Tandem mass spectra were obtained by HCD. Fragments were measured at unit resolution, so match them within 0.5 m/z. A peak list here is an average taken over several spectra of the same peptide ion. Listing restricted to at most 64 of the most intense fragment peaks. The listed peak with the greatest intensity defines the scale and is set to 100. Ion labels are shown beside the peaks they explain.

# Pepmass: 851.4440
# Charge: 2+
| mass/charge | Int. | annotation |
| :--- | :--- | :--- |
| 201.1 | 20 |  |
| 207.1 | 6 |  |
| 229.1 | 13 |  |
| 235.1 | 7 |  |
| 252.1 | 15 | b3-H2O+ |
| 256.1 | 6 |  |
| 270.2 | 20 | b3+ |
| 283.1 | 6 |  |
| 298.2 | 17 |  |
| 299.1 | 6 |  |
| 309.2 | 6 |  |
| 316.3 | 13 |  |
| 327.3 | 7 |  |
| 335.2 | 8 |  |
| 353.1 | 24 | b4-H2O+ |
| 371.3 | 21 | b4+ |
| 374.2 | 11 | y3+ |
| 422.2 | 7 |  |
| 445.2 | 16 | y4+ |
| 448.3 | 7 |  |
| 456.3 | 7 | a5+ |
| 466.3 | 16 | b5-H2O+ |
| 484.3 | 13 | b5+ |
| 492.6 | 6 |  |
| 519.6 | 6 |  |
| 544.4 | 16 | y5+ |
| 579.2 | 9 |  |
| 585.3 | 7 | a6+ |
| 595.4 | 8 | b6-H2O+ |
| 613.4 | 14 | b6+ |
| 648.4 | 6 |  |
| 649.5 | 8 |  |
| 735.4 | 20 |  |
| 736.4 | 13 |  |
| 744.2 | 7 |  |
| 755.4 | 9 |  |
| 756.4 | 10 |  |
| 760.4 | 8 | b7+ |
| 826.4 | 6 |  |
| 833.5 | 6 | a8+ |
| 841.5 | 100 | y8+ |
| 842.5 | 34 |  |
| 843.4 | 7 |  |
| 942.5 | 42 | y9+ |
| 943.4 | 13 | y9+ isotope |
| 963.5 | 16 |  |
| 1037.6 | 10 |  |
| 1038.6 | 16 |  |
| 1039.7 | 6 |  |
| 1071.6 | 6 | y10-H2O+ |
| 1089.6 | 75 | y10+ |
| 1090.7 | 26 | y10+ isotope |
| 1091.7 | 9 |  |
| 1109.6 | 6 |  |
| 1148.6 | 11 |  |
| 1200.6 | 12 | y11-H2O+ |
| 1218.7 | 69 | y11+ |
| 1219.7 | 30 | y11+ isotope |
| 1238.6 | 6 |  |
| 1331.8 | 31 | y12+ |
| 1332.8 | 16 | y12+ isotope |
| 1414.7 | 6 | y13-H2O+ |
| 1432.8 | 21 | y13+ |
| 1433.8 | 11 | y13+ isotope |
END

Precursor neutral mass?
1700.873 Da. Working: subtract the proton mass 1.00728 from the m/z, then multiply by 2.

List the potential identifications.
PATTLEFTPAEVAAQR, probability 99%

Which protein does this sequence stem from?
Thiamine-binding periplasmic protein (thiB, P31550), residues 299 to 314.